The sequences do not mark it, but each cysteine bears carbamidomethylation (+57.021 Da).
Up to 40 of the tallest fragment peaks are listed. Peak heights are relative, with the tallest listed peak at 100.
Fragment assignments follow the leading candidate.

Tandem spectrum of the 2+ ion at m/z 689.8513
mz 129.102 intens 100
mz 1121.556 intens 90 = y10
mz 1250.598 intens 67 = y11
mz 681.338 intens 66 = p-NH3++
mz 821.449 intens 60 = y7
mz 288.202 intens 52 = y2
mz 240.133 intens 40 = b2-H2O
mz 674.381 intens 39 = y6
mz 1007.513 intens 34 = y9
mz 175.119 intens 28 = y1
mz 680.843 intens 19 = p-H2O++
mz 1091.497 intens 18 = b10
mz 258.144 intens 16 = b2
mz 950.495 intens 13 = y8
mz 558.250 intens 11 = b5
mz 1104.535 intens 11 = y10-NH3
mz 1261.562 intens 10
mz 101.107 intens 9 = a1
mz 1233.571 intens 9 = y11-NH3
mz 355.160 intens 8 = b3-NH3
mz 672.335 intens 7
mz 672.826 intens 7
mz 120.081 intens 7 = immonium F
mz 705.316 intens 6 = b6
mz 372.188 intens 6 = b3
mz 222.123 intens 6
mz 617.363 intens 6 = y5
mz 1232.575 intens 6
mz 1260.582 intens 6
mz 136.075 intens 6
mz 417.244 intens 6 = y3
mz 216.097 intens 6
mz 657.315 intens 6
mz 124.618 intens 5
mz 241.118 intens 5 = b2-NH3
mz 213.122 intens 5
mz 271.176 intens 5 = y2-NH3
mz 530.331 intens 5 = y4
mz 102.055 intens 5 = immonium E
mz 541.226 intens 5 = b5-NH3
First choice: KENGEFGSLELR (0.99)
Mods: none
Elemental formula: C59H95N17O21
Error: -0.6 ppm
Backbone bonds with an ion: 11 of 11
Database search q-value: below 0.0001
Source protein: Glycosyltransferase (AXG93_2415s1120, A0A176VVU5)
Location: 64-75
Organism: Marchantia polymorpha
Precursor neutral mass: 1377.688 Da
Residues the ladder does not order: none

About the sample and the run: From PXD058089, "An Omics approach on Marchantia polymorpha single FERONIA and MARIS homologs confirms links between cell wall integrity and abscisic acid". Taxon: Marchantia polymorpha. Digest: trypsin. Instrument used: Q Exactive Plus. Fragmentation used: HCD.